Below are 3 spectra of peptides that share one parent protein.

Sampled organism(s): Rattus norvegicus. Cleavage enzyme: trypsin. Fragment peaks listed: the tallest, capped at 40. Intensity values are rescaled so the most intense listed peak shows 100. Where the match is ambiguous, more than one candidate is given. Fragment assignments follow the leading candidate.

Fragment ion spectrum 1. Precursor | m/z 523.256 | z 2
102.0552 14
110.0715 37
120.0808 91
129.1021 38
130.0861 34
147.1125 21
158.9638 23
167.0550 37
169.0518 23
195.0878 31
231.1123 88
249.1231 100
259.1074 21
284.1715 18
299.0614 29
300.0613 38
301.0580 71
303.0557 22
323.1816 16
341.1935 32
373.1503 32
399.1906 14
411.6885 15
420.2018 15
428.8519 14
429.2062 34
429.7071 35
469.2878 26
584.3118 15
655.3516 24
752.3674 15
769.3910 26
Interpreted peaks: {"249.1231": "a2", "120.0808": "immonium F", "129.1021": "y1-H2O", "110.0715": "immonium H", "130.0861": "y1-NH3", "429.2062": "int. NADK", "341.1935": "y3", "373.1503": "b3-H2O", "195.0878": "int. GH", "769.3910": "y7", "469.2878": "y4", "655.3516": "y6", "147.1125": "y1", "259.1074": "b2-H2O", "284.1715": "y2", "323.1816": "y3-H2O", "752.3674": "y7-NH3", "584.3118": "y5", "102.0552": "a1"}
Rank 1: EFNADKGHK (99%)

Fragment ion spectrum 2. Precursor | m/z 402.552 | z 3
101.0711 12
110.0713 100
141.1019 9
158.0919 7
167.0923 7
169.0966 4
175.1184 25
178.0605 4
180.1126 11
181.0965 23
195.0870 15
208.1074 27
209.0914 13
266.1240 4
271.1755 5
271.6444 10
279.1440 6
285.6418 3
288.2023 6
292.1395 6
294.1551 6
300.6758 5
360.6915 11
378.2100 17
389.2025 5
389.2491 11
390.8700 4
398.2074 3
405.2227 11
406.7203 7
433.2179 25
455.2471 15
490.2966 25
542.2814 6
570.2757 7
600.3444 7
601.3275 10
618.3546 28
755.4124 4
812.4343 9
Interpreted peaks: {"110.0713": "immonium H", "618.3546": "y5", "208.1074": "b2-H2O", "433.2179": "b5-H2O", "175.1184": "y1", "490.2966": "y4", "378.2100": "y6(2+)", "195.0870": "int. GH", "455.2471": "y8(2+)", "209.0914": "b2-NH3", "101.0711": "a1", "389.2491": "y3", "601.3275": "y5-NH3", "812.4343": "y7", "141.1019": "int. PA-CO", "167.0923": "int. GH-CO", "570.2757": "b6-H2O", "158.0919": "y1-NH3", "600.3444": "y5-H2O", "406.7203": "y7(2+)", "288.2023": "y2", "292.1395": "int. PGH", "279.1440": "b3-H2O", "271.1755": "y2-NH3", "300.6758": "y5-H2O(2+)", "169.0966": "int. PA", "266.1240": "int. HQ", "755.4124": "y6", "285.6418": "b6-H2O(2+)", "398.2074": "y7-NH3(2+)"}
Rank 1: QPAPGHQTTLR (99%)

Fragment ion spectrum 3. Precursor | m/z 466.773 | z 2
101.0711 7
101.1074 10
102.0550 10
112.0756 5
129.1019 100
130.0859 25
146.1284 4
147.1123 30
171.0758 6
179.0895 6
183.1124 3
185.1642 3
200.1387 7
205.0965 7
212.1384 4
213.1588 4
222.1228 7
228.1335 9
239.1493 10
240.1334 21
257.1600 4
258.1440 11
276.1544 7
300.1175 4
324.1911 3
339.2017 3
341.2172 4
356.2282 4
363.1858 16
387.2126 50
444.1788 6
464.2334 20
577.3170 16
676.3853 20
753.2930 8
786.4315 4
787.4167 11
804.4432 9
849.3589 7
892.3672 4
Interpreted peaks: {"129.1019": "y1-H2O", "147.1123": "y1", "130.0859": "y1-NH3", "240.1334": "b2-NH3", "464.2334": "y4", "676.3853": "y6", "577.3170": "y5", "363.1858": "y3", "258.1440": "y2-H2O", "787.4167": "y7-NH3", "239.1493": "b2-H2O", "101.1074": "a1", "102.0550": "immonium E", "804.4432": "y7", "228.1335": "int. QV", "276.1544": "y2", "200.1387": "int. QV-CO", "101.0711": "immonium Q", "257.1600": "b2", "786.4315": "b7", "213.1588": "int. VL", "341.2172": "int. QVL", "356.2282": "b3", "185.1642": "int. VL-CO", "339.2017": "b3-NH3"}
Rank 1: KQVLTSEK (99%)

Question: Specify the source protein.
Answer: Complement C3 (C3, P01026).